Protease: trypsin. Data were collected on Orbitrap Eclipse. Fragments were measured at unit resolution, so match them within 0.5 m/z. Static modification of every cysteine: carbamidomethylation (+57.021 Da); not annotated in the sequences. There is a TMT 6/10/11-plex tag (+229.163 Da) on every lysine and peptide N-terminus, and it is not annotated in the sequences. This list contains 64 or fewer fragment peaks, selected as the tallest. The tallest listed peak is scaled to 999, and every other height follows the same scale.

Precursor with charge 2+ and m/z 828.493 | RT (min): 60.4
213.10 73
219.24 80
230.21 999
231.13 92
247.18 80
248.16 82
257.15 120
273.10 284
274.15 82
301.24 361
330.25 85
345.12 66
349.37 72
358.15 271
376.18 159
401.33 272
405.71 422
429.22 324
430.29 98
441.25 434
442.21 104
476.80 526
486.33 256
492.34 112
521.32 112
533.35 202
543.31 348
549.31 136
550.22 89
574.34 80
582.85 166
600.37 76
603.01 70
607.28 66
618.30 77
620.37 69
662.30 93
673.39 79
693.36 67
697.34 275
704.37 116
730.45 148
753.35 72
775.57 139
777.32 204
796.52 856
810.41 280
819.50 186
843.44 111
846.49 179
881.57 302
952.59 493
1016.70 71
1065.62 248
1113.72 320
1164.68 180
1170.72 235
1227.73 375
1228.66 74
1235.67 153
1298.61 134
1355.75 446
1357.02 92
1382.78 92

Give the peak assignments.
274.15  y2
492.34  y4
704.37  y6
775.57  y7
846.49  y8
1016.70  y10
1113.72  y11
1170.72  y12
1227.73  y13
1298.61  y14
1355.75  y15
301.24  b1
358.15  b2
429.22  b3
486.33  b4
543.31  b5
697.34  b7
810.41  b8
881.57  b9
952.59  b10
1065.62  b11
1164.68  b12
1235.67  b13
1382.78  b14
257.15  y2-NH3
574.34  y5-NH3
273.10  a1
330.25  a2
401.33  a3
819.50  precursor-H2O^2
430.29  b3 13C
1228.66  y13 13C

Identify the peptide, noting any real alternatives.
AGAGGPGLAALVAFVR - very strong

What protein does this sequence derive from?
Methylthioribose-1-phosphate isomerase (Mri1, Q9CQT1), residues 65 to 80.

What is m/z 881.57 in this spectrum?
The peak at m/z 881.57 is b9: the first 9 residues (AGAGGPGLA), charge 1+.

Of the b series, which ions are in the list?
b1, b2, b3, b4, b5, b7, b8, b9, b10, b11, b12, b13 and b14.

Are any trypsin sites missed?
Zero missed sites.